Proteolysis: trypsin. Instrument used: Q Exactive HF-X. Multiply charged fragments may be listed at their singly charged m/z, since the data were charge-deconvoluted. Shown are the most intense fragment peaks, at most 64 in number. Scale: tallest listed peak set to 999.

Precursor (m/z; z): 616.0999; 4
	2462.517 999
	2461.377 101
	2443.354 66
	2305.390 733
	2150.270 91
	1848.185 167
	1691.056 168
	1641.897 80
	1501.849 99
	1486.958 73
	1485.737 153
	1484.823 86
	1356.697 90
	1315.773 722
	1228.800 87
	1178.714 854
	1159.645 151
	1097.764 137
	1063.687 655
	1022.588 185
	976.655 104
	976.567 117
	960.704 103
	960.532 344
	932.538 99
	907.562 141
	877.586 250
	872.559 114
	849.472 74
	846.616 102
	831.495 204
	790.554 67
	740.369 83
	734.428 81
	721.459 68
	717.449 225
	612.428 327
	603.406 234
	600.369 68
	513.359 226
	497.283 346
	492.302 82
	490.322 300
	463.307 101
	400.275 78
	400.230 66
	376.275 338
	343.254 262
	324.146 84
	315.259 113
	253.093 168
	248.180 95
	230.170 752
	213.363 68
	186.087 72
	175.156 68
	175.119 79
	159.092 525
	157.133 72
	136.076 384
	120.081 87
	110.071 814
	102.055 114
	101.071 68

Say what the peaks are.
1178.714 y7
110.071 Imm-H
230.170 whole tag
1315.773 y8
1063.687 y6
159.092 Imm-W
960.532 b6
376.275 y1
490.322 b2
343.254 b1
877.586 y4
603.406 b3
717.449 b4
831.495 b5
253.093 HD internal
1485.737 b10
102.055 Imm-E
315.259 a1
976.655 y5
2461.377 p
1501.849 y9
932.538 a6
120.081 Imm-F
1484.823 y9-NH3
324.146 WH internal
790.554 y3

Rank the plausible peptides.
#1 [TMT6plex]-IFINNEWHDSVSGK[TMT6plex]K[TMT6plex] (confidence 99%)